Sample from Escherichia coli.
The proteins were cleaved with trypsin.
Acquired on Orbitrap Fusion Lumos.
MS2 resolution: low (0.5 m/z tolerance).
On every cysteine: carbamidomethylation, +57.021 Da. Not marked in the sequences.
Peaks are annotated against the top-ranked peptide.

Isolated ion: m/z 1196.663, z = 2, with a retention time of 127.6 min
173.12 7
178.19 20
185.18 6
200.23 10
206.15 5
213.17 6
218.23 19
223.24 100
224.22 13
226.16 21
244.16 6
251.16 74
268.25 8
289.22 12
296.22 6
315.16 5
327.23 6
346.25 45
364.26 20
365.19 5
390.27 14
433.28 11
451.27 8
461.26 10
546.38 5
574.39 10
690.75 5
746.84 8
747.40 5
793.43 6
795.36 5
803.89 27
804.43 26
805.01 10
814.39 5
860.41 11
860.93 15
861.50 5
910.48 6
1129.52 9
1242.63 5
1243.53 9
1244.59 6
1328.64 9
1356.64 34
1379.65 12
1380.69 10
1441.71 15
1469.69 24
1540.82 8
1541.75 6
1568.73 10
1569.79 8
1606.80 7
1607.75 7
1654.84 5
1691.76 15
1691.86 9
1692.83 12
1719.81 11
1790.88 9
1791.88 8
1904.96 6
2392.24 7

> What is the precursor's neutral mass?
It is 2391.311 Da, since (m/z − 1.00728) × 2 gives that value.

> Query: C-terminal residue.
Residue: lysine (K).

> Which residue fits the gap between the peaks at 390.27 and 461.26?
The interval measures 70.99 and matches alanine (A), residue mass 71.04.

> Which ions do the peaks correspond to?
m/z 218.23: y2 +AK
m/z 289.22: y3 +A
m/z 390.27: y4 +T
m/z 461.26: y5 +A
m/z 574.39: y6 +L
m/z 1243.53: y12
m/z 251.16: b2 +HI
m/z 364.26: b3 +I
m/z 451.27: b4 +S
m/z 793.43: b7 +IND
m/z 1379.65: b12
m/z 746.84: b13²⁺ +L
m/z 1606.80: b14 +N
m/z 803.89: b14²⁺
m/z 1719.81: b15 +L
m/z 860.93: b15²⁺
m/z 200.23: y2-H2O
m/z 346.25: b3-H2O
m/z 433.28: b4-H2O
m/z 546.38: b5-H2O
m/z 223.24: a2
m/z 1691.86: a15
m/z 365.19: b3 isotope
m/z 1244.59: y12 isotope
m/z 1380.69: b12 isotope
m/z 1607.75: b14 isotope

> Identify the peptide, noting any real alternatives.
HIISINDLSRDDLNLVLATAAK
Probability: 99%

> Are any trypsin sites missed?
1 (after R10).